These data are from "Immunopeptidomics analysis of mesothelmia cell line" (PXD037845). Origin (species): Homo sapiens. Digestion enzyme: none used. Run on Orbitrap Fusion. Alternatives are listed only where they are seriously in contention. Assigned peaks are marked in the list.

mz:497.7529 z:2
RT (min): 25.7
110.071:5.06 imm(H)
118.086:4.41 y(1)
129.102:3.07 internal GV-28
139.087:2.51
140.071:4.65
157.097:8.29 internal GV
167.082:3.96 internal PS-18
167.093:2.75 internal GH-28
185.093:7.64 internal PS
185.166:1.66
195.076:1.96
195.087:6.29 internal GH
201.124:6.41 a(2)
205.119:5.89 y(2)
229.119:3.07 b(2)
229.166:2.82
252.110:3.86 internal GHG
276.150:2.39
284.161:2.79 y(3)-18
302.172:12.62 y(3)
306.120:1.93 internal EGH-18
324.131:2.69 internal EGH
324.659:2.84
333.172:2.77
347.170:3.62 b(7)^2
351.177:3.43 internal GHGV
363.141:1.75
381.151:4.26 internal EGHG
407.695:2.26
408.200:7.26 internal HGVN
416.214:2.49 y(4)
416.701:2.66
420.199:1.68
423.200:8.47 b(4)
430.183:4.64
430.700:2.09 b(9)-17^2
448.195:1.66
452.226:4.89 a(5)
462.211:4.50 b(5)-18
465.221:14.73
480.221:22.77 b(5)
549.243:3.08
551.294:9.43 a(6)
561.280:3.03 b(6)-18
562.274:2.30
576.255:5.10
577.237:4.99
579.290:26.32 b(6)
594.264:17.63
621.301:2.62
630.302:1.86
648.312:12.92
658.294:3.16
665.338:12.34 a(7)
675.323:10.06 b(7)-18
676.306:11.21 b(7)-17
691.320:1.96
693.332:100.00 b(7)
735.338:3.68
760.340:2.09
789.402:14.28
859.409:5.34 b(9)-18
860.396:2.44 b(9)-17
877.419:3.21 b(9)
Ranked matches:
1. VEGHGVNPSV | 99%
Modifications: none
Chemical formula: C42H67N13O15
Mass error: +3.3 ppm
Explained intensity: 72%
Cleavages seen: 7 of 9
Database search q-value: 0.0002
Source protein: Coiled-coil domain-containing protein 117 (CCDC117, Q8IWD4)
Species: Homo sapiens
Neutral mass: 993.491 Da